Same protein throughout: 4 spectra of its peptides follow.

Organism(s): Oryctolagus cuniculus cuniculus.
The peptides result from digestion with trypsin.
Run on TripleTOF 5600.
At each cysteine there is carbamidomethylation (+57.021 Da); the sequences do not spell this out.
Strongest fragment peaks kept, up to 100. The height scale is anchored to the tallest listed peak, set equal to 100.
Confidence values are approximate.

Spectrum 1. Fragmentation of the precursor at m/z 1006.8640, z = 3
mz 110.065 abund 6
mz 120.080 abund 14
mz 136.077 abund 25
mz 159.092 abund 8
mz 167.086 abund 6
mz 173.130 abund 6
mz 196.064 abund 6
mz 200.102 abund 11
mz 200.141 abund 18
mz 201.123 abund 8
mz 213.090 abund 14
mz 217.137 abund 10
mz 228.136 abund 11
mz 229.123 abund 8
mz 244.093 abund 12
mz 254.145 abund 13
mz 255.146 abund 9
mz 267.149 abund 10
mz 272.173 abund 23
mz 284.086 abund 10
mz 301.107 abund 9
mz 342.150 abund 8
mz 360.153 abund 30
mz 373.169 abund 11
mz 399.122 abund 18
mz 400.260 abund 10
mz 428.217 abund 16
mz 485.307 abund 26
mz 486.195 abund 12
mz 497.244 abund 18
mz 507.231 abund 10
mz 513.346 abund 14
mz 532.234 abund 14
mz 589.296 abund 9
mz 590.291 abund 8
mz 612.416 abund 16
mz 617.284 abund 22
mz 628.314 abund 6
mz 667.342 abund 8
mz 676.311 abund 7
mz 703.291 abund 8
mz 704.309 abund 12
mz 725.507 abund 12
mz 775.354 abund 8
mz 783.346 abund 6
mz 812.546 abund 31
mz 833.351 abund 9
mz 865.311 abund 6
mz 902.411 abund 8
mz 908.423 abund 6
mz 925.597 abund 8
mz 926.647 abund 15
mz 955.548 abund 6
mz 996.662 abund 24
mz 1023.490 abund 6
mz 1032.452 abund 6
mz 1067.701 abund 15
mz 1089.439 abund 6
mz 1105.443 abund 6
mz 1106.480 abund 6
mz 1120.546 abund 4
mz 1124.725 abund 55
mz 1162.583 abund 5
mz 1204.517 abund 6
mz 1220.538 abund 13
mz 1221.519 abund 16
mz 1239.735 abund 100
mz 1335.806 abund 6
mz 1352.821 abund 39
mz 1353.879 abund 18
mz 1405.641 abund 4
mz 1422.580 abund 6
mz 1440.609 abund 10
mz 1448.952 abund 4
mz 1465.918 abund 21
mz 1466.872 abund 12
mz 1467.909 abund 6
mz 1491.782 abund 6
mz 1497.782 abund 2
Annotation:
mz,ion
272.173,y(2) +PR
400.260,y(3) +K
513.346,y(4) +L
612.416,y(5) +V
725.507,y(6) +L
812.546,y(7) +S
996.662,y(9) +AL
1067.701,y(10) +A
1124.725,y(11) +G
1239.735,y(12) +D
1352.821,y(13) +I
1465.918,y(14) +I
213.090,b(2) +DP
360.153,b(3) +F
617.284,b(6) +SGL
1440.609,b(14)
255.146,y(2)-17
1335.806,y(13)-17
342.150,b(3)-18
486.195,b(5)-18
1422.580,b(14)-18
173.130,int. LS-28
200.102,int. GAA
201.123,int. LS
244.093,int. QD
120.080,F immonium
136.077,Y immonium
Sequences that fit:
- DPFSGLSTDGQDYGLIIDGAALSLVLKPR 0.99

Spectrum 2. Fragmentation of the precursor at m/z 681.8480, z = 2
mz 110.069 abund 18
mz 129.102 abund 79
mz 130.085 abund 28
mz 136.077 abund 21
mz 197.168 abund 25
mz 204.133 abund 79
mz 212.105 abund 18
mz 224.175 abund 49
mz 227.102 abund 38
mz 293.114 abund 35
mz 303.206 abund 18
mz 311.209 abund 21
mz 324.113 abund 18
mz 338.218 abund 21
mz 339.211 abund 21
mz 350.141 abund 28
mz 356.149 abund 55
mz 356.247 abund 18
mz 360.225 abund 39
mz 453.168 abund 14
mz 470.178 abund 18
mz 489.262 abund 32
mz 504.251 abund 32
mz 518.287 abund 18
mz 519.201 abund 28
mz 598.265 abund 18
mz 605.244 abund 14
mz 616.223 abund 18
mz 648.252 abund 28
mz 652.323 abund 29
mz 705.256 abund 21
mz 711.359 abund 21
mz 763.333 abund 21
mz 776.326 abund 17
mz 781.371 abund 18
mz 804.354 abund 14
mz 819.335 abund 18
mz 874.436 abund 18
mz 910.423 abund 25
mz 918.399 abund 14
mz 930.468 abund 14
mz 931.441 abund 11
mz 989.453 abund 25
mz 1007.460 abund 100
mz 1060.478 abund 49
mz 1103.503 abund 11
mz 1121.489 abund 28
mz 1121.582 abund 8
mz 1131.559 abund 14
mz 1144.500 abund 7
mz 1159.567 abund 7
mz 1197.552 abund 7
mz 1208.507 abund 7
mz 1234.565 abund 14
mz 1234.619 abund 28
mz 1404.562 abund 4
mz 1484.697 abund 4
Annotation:
mz,ion
204.133,y(2) +GK
303.206,y(3) +V
360.225,y(4) +G
489.262,y(5) +E
652.323,y(6) +Y
781.371,y(7) +E
910.423,y(8) +E
1007.460,y(9) +P
1121.489,y(10) +N
1234.619,y(11) +L
711.359,b(6)
874.436,b(7) +Y
1060.478,b(9) +EG
1159.567,b(10) +V
129.102,y(1)-18
130.085,y(1)-17
989.453,y(9)-18
1103.503,y(10)-18
224.175,b(2)-18
338.218,b(3)-18
1131.559,a(10)
227.102,int. PE
293.114,int. EY
648.252,int. PEEYE
136.077,Y immonium
Sequences that fit:
- KLNPEEYEGVGK 0.99

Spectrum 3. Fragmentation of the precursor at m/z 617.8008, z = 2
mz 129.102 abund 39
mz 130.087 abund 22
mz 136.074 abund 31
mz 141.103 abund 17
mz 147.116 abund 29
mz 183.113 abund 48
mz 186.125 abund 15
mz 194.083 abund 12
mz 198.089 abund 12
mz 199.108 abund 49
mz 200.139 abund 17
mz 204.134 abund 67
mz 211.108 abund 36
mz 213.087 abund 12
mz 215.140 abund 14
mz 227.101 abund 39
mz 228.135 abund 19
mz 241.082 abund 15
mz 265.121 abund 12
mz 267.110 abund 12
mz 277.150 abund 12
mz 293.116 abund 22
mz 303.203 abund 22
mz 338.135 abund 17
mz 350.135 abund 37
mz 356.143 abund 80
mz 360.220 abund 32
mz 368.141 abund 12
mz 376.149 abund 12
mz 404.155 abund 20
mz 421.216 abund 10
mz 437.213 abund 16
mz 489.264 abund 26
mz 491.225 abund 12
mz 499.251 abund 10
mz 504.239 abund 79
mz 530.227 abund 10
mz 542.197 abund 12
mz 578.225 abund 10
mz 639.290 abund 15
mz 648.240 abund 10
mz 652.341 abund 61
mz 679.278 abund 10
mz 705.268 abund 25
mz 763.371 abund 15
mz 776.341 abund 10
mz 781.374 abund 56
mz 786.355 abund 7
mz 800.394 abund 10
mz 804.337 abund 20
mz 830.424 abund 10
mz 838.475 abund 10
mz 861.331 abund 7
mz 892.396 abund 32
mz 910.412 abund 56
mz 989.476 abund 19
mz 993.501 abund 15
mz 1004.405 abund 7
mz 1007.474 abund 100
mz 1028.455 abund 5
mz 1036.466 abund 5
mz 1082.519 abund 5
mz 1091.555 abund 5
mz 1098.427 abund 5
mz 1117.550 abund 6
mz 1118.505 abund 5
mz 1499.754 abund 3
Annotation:
mz,ion
204.134,y(2) +GK
303.203,y(3) +V
360.220,y(4) +G
489.264,y(5) +E
652.341,y(6) +Y
781.374,y(7) +E
910.412,y(8) +E
1007.474,y(9) +P
504.239,y(9)^2
228.135,b(2) +LN
129.102,y(1)-18
130.087,y(1)-17
186.125,y(2)-18
763.371,y(7)-18
892.396,y(8)-18
989.476,y(9)-18
211.108,b(2)-17
200.139,a(2)
199.108,int. PE-28
227.101,int. PE
265.121,int. EY-28
293.116,int. EY
350.135,int. YEG
136.074,Y immonium
Sequences that fit:
- LNPEEYEGVGK 0.99

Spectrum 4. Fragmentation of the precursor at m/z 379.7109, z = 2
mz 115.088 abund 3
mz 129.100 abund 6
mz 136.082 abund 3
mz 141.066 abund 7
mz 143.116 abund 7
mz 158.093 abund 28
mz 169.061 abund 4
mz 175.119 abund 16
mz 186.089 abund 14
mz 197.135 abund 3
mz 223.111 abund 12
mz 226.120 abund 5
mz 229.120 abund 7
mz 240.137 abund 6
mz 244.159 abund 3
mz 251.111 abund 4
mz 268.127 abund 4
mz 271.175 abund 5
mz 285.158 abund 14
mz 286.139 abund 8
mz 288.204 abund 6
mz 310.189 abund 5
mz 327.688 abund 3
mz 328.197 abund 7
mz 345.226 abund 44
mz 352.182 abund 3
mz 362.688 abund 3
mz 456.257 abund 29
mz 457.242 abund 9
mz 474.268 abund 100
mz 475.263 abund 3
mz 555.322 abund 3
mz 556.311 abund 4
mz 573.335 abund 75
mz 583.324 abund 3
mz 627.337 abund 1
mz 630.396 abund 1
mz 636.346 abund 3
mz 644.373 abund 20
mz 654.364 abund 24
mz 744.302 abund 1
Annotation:
mz,ion
175.119,y(1) +R
288.204,y(2) +L
345.226,y(3) +G
474.268,y(4) +E
573.335,y(5) +V
644.373,y(6) +A
186.089,b(2) +NA
285.158,b(3) +V
271.175,y(2)-17
328.197,y(3)-17
456.257,y(4)-18
457.242,y(4)-17
229.120,y(4)-17^2
555.322,y(5)-18
556.311,y(5)-17
627.337,y(6)-17
169.061,b(2)-17
268.127,b(3)-17
158.093,a(2)
286.139,int. VEG
Sequences that fit:
- NAVEGLR 0.99

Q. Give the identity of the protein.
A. Phospholipid-transporting ATPase (ATP11A, A0A5F9D9P4).

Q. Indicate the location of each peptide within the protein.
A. NAVEGLR (526-532), KLNPEEYEGVGK (540-551), LNPEEYEGVGK (541-551), DPFSGLSTDGQDYGLIIDGAALSLVLKPR (669-697).

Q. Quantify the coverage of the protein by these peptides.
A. Sequence coverage is 5% (48 of 1065 residues).